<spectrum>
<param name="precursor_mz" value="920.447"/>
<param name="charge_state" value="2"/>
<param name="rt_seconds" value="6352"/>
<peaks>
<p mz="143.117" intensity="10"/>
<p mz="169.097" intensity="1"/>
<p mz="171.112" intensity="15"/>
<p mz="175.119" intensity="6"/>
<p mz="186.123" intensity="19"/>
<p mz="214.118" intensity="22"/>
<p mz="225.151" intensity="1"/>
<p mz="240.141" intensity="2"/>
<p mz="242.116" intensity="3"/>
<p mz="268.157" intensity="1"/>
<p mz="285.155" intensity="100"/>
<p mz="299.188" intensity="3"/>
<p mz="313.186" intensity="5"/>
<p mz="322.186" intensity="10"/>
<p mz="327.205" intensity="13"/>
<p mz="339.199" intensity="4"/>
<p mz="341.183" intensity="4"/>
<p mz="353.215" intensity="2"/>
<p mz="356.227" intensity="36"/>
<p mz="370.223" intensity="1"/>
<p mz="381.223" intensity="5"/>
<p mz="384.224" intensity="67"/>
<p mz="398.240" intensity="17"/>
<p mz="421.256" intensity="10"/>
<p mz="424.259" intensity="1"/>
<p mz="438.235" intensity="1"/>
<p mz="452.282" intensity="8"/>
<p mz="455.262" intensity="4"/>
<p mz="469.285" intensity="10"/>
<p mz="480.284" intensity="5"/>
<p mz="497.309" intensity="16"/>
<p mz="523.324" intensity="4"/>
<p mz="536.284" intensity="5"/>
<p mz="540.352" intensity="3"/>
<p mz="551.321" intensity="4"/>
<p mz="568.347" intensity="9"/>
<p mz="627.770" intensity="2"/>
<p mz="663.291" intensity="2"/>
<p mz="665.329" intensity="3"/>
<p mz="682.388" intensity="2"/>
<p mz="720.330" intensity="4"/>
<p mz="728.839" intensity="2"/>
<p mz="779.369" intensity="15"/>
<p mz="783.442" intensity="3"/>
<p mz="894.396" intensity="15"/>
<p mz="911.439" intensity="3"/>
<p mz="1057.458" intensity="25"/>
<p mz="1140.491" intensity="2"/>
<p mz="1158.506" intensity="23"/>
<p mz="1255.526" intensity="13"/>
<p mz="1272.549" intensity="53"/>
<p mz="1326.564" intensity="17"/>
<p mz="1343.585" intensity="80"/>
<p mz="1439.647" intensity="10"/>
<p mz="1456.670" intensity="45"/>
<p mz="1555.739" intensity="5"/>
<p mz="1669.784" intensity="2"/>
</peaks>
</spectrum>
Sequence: AVNVLANTYDNEDVFR (99%)
Chemical formula: C80H122N22O28 | Matched intensity: 93% | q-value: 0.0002 | Precursor neutral mass: 1838.879 Da | Specificity: one end was not made by the enzyme | Residues the ladder does not order: A1-V2
Ion assignments:
y1+	175.12
y2+	322.19
y3+	421.26
y4+	536.28
y5+	665.33
y6+	779.37
y7+	894.40
y8+	1057.46
y9+	1158.51
y10+	1272.55
y11+	1343.59
y12+	1456.67
y12++	728.84
y13+	1555.74
y14+	1669.78
b2+	171.11
b3+	285.16
b4+	384.22
b5+	497.31
b6+	568.35
b7+	682.39
b8+	783.44
y9-H2O+	1140.49
y10-NH3+	1255.53
y10-H2O++	627.77
y11-NH3+	1326.56
y11-H2O++	663.29
y12-NH3+	1439.65
y12-NH3++	720.33
b5-NH3+	480.28
b6-NH3+	551.32
a2+	143.12
a4+	356.23
a6+	540.35
prec-H2O++	911.44
int. VN-CO	186.12
int. VN	214.12
int. VNV	313.19
int. NVL	327.21
int. NVLA	398.24

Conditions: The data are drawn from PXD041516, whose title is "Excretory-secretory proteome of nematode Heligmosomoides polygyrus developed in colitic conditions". Biological source: Heligmosomoides polygyrus bakeri. Conditions of this sample: material: excretory-secretory products; time: L4 stage (6 days post infection). Proteins were cut into peptides with trypsin. Instrument for these spectra: LTQ Orbitrap Elite.